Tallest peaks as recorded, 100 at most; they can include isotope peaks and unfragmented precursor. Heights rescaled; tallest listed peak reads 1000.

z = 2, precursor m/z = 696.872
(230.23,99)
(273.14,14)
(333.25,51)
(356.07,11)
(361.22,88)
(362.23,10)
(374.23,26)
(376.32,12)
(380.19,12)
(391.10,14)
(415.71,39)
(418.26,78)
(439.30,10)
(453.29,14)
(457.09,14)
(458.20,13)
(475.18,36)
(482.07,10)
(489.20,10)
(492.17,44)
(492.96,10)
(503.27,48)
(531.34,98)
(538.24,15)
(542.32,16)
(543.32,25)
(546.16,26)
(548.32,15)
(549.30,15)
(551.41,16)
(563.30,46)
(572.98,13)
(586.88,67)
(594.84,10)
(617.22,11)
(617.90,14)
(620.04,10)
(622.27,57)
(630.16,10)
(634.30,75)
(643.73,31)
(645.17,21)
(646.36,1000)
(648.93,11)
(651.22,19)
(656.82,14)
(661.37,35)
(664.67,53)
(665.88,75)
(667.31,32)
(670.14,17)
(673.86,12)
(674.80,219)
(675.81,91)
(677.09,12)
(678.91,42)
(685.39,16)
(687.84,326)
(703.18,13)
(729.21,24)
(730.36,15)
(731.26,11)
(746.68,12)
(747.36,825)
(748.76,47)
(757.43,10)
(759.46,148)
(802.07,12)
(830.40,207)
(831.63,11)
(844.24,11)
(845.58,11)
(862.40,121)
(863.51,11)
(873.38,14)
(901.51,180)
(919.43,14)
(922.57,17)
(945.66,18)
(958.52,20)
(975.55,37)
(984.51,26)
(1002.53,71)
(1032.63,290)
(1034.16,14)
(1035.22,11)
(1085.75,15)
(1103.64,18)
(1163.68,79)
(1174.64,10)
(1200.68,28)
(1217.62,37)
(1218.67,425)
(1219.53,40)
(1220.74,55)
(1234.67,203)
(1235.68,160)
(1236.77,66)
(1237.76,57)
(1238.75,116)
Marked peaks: 333.25 = a1+, 361.22 = b1+, 362.23 = b1+ isotope, 418.26 = b2+, 475.18 = y4-NH3+, 492.17 = y4+, 503.27 = a3+, 531.34 = b3+, 563.30 = y5+, 634.30 = y6+, 646.36 = b4+, 687.84 = precursor-H2O++, 747.36 = y7+, 759.46 = b5+, 830.40 = b6+, 862.40 = y8+, 863.51 = y8+ isotope, 901.51 = b7+, 958.52 = y9-NH3+, 975.55 = y9+, 984.51 = b8-H2O+, 1002.53 = b8+, 1032.63 = y10+, 1200.68 = b10-H2O+, 1218.67 = b10+, 1219.53 = b10+ isotope
First choice: [+229.1629]-MGLDLAATTDR (prob. 0.99)
PTMs: a TMT 6/10/11-plex tag on the N-terminus | Calculated monoisotopic mass: 1391.7282 Da | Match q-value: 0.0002 | Protein's organism: Paratrimastix pyriformis | Observed mass: 1391.729 Da | Order not shown by the fragments: T9-D10

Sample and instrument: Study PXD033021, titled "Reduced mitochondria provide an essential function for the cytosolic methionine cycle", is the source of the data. Sampled organism(s): Paratrimastix pyriformis. Digest: trypsin. How were the spectra acquired? On Orbitrap Fusion, using CID. Fragment m/z values are accurate only to about 0.5.